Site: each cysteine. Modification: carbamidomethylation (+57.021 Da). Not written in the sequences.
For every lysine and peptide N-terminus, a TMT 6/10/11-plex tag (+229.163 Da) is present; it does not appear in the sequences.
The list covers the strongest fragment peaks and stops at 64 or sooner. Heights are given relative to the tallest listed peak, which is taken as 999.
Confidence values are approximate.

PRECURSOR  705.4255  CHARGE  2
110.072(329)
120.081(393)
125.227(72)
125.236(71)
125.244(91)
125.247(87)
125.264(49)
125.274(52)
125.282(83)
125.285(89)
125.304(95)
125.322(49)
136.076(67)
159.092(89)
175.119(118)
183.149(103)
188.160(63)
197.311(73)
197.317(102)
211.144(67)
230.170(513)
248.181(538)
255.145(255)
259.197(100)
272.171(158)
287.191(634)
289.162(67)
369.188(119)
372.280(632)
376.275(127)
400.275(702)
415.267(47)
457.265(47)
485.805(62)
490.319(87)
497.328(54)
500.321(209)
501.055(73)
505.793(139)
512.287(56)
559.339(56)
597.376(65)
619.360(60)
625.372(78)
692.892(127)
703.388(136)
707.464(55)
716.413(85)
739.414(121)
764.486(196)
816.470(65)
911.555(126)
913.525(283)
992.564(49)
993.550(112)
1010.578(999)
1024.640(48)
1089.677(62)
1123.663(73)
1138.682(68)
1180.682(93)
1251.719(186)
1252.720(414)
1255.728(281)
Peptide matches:
1. GLPPLGFLNPR (prob. 99%)
Molecular formula: C64[13C]4H109N16[15N]O15
Calculated mass: 1408.8394 Da
Mass error: -2.1 ppm
Intensity explained: 60%
Organism: Gadus morhua
Order not shown by the fragments: none
Annotated peaks: 120.081 immonium F; 175.119 y(1); 183.149 int. LP-CO; 211.144 int. LP; 230.170 intact tag; 255.145 y(2)-NH3; 259.197 a(1); 272.171 y(2); 287.191 b(1); 369.188 y(3)-NH3; 372.280 a(2); 400.275 b(2); 457.265 y(8)++; 497.328 b(3); 505.793 y(9)++; 512.287 int. PPLGF; 625.372 int. PPLGFL; 703.388 y(6); 707.464 b(5); 764.486 b(6); 816.470 y(7); 911.555 b(7); 913.525 y(8); 993.550 y(9)-NH3; 1010.578 y(9); 1024.640 b(8); 1123.663 y(10); 1138.682 b(9)

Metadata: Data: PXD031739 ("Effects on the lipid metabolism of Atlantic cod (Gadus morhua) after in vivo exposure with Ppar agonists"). The sample was obtained from Gadus morhua. Sample details: material: liver. Enzyme: trypsin. The peptide ions were fragmented by HCD; the mass spectrometer was Q Exactive.